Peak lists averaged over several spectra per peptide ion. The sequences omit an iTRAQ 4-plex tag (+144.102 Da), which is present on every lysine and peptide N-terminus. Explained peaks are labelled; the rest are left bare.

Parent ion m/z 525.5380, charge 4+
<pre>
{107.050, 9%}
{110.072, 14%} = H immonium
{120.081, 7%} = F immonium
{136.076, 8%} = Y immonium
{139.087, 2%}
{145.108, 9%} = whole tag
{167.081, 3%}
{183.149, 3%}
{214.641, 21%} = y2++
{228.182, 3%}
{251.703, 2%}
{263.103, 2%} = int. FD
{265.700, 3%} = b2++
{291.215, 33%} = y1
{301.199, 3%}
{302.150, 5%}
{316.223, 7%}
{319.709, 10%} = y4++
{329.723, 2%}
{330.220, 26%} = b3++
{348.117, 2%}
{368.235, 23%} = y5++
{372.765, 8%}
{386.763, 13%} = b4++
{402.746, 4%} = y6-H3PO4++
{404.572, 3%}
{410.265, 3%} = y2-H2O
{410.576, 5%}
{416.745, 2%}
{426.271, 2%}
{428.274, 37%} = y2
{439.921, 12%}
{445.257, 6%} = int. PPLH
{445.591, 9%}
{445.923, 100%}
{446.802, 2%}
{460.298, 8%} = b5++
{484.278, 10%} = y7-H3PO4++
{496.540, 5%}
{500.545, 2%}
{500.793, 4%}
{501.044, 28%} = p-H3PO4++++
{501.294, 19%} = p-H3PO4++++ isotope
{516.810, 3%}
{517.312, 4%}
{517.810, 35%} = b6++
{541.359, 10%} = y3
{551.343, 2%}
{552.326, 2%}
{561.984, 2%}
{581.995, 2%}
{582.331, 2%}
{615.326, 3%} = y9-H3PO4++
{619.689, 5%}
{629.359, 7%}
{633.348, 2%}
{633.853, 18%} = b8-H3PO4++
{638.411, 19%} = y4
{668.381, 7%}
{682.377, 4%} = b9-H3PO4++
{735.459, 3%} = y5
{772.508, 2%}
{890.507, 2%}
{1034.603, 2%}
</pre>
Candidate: LKELFDYS(+79.97)PPLHK, high, 99%
Calculated monoisotopic mass: 2098.1229 Da
Explained intensity: 61%
Species: Mus musculus
Residues the ladder does not order: L1-K2, Y7-S8

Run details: Sampled organism(s): Mus musculus. Fragmentation was carried out by HCD.